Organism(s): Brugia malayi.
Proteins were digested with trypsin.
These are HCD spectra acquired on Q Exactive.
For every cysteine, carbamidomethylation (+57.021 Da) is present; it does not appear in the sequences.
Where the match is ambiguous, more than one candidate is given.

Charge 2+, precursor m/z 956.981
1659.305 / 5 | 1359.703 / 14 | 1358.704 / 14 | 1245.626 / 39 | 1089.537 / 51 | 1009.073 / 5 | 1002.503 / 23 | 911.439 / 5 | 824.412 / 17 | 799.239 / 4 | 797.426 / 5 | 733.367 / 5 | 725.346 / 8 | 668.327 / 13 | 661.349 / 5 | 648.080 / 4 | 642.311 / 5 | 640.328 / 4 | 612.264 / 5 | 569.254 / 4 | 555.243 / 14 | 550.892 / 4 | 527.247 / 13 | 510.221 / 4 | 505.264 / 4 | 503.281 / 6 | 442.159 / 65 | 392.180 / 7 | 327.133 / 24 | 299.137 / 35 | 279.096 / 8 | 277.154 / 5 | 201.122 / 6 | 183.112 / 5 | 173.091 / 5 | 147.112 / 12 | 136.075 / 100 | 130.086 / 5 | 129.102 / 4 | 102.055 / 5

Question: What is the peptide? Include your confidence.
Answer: YYDILGVSPTATENELK
Confidence: very strong
Next best: -

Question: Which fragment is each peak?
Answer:
y_1	147.112
y_4	503.281
y_6	733.367
y_9	1002.503
y_10	1089.537
y_12	1245.626
y_13	1358.704
b_2	327.133
b_3	442.159
b_4	555.243
b_5	668.327
b_6	725.346
b_7	824.412
b_8	911.439
y_1-H2O	129.102
y_1-NH3	130.086
a_2	299.137
a_4	527.247
a_5	640.328
internal TA	173.091
internal YD	279.096
internal YDI	392.180
internal YDIL	505.264
immonium E	102.055
immonium Y	136.075
y_13 iso1	1359.703

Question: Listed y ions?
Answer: y1, y4, y6, y9, y10, y12 and y13.